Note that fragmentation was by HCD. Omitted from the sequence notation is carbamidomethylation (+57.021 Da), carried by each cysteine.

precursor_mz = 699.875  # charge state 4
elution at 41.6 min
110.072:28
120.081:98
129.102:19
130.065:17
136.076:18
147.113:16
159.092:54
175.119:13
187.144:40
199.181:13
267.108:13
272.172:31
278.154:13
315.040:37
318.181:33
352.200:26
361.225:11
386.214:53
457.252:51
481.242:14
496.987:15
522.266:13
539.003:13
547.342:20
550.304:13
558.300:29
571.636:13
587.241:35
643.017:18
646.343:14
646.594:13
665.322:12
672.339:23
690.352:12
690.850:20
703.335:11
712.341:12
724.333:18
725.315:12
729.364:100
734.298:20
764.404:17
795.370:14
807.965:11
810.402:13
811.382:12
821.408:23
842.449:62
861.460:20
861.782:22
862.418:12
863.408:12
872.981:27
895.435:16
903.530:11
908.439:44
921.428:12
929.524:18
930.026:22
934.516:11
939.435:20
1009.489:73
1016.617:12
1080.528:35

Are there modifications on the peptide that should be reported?
No, none to report.

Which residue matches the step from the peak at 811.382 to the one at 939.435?
Delta = 128.053; match: glutamine (Q) (residue mass 128.059).

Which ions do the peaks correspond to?
175.119: y1 +R | 272.172: y2 +P | 386.214: y4 +GG | 457.252: y5 +A | 558.300: y6 +T | 672.339: y7 +N | 729.364: y8 +G | 842.449: y9 +L | 872.981: y16(2+) | 929.524: y17(2+) +I | 861.460: y23(3+) | 646.343: y23(4+) | 352.200: b3 +TLH | 481.242: b4 +E | 724.333: b6 +GW | 811.382: b7 +S | 939.435: b8 +Q | 712.341: y8-NH3 | 921.428: b8-H2O | 187.144: a2 | 267.108: int(HE) | 110.072: immonium H | 120.081: immonium F | 159.092: immonium W | 646.594: y23(4+) iso1 | 930.026: y17(2+) iso1

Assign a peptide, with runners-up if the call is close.
TLHEGWSQIMFRKQVILGNTAGGPR
Reliability: 0.99
Also possible: n/a